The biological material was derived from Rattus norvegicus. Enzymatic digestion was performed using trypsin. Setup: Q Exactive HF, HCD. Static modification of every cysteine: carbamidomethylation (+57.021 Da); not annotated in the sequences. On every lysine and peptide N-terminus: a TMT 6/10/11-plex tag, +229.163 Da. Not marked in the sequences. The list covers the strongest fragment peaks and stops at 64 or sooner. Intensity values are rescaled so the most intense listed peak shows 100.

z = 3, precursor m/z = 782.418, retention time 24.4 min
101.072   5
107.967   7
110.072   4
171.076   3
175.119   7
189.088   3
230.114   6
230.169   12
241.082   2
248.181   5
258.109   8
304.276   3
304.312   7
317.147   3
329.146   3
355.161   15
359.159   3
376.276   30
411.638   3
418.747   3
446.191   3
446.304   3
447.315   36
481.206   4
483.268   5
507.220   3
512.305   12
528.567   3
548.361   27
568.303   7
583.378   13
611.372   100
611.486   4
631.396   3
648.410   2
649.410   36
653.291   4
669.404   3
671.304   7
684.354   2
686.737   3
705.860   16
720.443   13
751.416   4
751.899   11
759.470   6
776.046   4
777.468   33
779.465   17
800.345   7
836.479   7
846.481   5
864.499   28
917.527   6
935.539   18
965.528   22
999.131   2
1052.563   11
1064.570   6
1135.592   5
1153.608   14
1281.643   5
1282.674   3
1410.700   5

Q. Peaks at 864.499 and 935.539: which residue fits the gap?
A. The spacing of 71.040 matches alanine (A), whose residue mass is 71.037.

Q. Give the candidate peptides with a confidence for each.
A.
1. GPQVPAGESTQEASGATTAK [99%]

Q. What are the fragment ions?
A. 611.372 b4, 649.410 y4, 447.315 y2, 777.468 y6, 376.276 y1, 864.499 y7, 548.361 y3, 965.528 b8, 935.539 y8, 779.465 b6, 355.161 internal PAGE, 1153.608 b10, 583.378 a4, 720.443 y5, 512.305 b3, 230.169 whole tag, 1052.563 b9, 258.109 internal QE, 836.479 b7, 917.527 y8-H2O, 1064.570 y9, 230.114 internal TQ, 101.072 immonium Q, 846.481 y7-H2O, 1410.700 b12, 1135.592 b10-H2O, 317.147 internal STQ, 329.146 internal QEA, 359.159 internal TQE, 631.396 y4-H2O, 171.076 internal ST-H2O, 446.191 internal ESTQ, 189.088 internal ST

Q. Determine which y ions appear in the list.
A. y1, y2, y3, y4, y5, y6, y7, y8 and y9.